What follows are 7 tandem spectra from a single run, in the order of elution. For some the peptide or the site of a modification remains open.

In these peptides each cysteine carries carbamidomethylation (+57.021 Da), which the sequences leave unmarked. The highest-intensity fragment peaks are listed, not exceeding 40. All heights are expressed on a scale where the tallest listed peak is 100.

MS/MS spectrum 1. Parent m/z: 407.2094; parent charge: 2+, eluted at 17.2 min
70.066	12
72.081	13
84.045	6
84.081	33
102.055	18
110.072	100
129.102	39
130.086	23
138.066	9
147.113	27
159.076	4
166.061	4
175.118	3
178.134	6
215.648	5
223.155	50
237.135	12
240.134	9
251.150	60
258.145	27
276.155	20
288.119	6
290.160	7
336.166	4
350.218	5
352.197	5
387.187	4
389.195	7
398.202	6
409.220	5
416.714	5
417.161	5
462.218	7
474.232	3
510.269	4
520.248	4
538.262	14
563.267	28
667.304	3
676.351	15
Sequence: HLTGEEK
Match confidence: 99%
Could also be: none in contention
Precursor error: +1.7 ppm | Cleavage: one end was not made by the enzyme
Identified fragments:
ion	m/z
y1	147.113
y2	276.155
y4	462.218
y5	563.267
y6	676.351
b2	251.150
b3	352.197
b4	409.220
b5	538.262
b6	667.304
y1-H2O	129.102
y1-NH3	130.086
y2-H2O	258.145
y3-H2O	387.187
b5-H2O	520.248
a2	223.155
a5	510.269
p-H2O 2+	398.202
TG internal	159.076
TGE internal	288.119
TGEE internal	417.161
imm E-H2O	84.045
imm K-NH3	84.081
imm E	102.055
imm H	110.072

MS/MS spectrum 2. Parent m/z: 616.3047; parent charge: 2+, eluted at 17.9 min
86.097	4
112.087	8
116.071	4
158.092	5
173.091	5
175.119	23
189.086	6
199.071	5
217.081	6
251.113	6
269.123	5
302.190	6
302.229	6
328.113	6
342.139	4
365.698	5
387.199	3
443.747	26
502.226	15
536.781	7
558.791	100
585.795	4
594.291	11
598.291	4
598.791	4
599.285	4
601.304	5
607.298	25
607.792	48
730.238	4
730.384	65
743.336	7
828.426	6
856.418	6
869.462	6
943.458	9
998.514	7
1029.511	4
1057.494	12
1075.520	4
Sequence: DTERPSGISNR
Match confidence: 75%
Could also be: none in contention
Identified fragments:
ion	m/z
y1	175.119
y7	730.384
y7 2+	365.698
y8 2+	443.747
y10 2+	558.791
b2	217.081
b4	502.226
b5	599.285
b7	743.336
b8	856.418
b9	943.458
b10	1057.494
y1-NH3	158.092
y8-NH3	869.462
y9-NH3	998.514
b2-H2O	199.071
b3-H2O	328.113
a2	189.086
a8	828.426
p-H2O 2+	607.298
p-NH3 2+	607.792
TER internal	387.199
imm L/I	86.097
imm R-NH3	112.087

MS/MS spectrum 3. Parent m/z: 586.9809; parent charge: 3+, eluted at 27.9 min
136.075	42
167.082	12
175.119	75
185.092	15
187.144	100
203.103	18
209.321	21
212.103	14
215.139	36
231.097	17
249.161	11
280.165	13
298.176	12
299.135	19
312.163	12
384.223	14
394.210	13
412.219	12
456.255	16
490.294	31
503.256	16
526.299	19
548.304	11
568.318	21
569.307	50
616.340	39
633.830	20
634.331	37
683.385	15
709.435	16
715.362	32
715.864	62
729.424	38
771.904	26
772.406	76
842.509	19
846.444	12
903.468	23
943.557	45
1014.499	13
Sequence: PSLLGLM[Oxidation]QGYVQHATK
Match confidence: 90%
Could also be: none in contention
Precursor error: +4.2 ppm | Cleavage: one end was not made by the enzyme
Identified fragments:
ion	m/z
y4	456.255
y6	683.385
y7	846.444
y8	903.468
b2	185.092
b3	298.176
y9-NH3	1014.499
b2-H2O	167.082
b3-H2O	280.165
imm Y	136.075

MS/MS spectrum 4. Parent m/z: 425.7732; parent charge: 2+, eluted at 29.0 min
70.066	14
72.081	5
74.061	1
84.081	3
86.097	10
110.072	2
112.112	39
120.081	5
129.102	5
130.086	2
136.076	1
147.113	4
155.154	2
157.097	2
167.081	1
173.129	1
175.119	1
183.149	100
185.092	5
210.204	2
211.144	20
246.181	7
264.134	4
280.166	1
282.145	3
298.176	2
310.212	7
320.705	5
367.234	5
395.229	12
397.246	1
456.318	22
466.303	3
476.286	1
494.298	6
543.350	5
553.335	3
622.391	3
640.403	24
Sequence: [Delta:H(2)C(2)]-ALPSPIVK
Match confidence: 90%
Could also be: none in contention
Precursor error: -0.6 ppm
Identified fragments:
ion	m/z
y1	147.113
y2	246.181
y4	456.318
y5	543.350
y6	640.403
y6 2+	320.705
b2	211.144
b4	395.229
y1-H2O	129.102
y1-NH3	130.086
y6-H2O	622.391
a2	183.149
a4	367.234
PS-CO internal	157.097
PS-H2O internal	167.081
PS internal	185.092
PSP-H2O internal	264.134
LPS-H2O internal	280.166
PSP internal	282.145
LPS internal	298.176
PIV internal	310.212
SPIV internal	397.246
PSPIV internal	494.298
imm P	70.066
imm V	72.081
imm K-NH3	84.081
imm L/I	86.097

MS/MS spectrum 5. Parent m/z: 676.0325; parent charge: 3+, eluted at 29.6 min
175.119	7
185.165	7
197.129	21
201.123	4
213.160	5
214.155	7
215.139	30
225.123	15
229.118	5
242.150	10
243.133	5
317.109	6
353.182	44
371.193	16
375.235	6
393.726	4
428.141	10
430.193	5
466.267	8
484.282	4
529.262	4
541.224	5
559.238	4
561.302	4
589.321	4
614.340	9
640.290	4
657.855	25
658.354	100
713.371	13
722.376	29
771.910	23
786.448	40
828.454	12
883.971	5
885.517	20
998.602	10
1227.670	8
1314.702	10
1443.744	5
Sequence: E[Methyl]VQLVESEGDLVKPGGSLR
Match confidence: 40%
Could also be: none in contention
Identified fragments:
ion	m/z
y1	175.119
y3	375.235
y12	1227.670
y12 2+	614.340
y13	1314.702
y13 2+	657.855
y14	1443.744
y14 2+	722.376
y15 2+	771.910
y16 2+	828.454
b2	243.133
b3	371.193
b4	484.282
y14-H2O 2+	713.371
y17-NH3 2+	883.971
b2-H2O	225.123
b3-H2O	353.182
b4-H2O	466.267
a2	215.139
LV-CO internal	185.165
SL internal	201.123
LV internal	213.160
QL-CO internal	214.155
VE internal	229.118
QL internal	242.150

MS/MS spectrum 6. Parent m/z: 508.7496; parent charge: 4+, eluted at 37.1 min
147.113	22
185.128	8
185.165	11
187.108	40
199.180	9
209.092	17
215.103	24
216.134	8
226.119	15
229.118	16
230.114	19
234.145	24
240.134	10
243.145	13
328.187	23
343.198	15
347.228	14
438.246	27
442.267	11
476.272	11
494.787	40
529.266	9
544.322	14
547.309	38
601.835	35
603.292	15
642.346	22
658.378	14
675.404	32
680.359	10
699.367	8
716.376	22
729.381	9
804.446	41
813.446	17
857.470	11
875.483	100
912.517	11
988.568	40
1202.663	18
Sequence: VDLEEMTERHLEDLSSK via the M+1 peak
Match confidence: 55%
Could also be: none in contention
Identified fragments:
ion	m/z
y1	147.113
y2	234.145
b2	215.103
b3	328.187
y2-H2O	216.134
a2	187.108

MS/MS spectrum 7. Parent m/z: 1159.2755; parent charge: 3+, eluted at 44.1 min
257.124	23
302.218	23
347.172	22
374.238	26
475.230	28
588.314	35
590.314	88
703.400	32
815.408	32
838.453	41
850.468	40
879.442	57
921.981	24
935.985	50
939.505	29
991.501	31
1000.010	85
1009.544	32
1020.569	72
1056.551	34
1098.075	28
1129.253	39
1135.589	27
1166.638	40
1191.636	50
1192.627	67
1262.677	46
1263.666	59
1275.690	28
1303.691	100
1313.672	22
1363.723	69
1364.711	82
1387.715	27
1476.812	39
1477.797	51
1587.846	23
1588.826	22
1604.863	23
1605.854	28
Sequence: AFQQLLHTLNHPDNQLQLTAGNGLFISENIK via the M+1 peak
Match confidence: 50%
Could also be: AFQQLLHTLNHPDNQLQLTAGN[Deamidated]GLFISENIK, probability 40%
Identified fragments, assuming the first:
ion	m/z
y3	374.238
y5	590.314
y6	703.400
y7	850.468
y9	1020.569
y11	1191.636
y12	1262.677
y13	1363.723
y14	1476.812
y15	1604.863
y25 2+	1387.715
b3	347.172
b4	475.230
b5	588.314
b7	838.453
b8	939.505
b10	1166.638
b11	1303.691
b14 2+	815.408
b15 2+	879.442
b16 2+	935.985
b17 2+	1000.010
b18 2+	1056.551
y15-NH3	1587.846
b17-NH3 2+	991.501
b19-H2O 2+	1098.075
a11	1275.690
QQ internal	257.124
y15 isotope	1605.854

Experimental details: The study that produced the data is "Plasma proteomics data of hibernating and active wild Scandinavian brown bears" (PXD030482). Species sampled: Ursus arctos arctos. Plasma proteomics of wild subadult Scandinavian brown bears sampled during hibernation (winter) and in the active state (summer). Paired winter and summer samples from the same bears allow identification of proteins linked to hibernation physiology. EDTA plasma denatured with deoxycholate, reduced, alkylated, 50K MWCO filtration, permeate trypsin digested, StageTip desalted; nanoLC (C18, 60 min gradient) Q Exactive HF, data-dependent top-20 HCD, positive mode. Conditions of this sample: material: blood plasma (EDTA); extract: 50K MWCO filter permeate. Enzyme: trypsin. Instrument and fragmentation method: Q Exactive HF, HCD.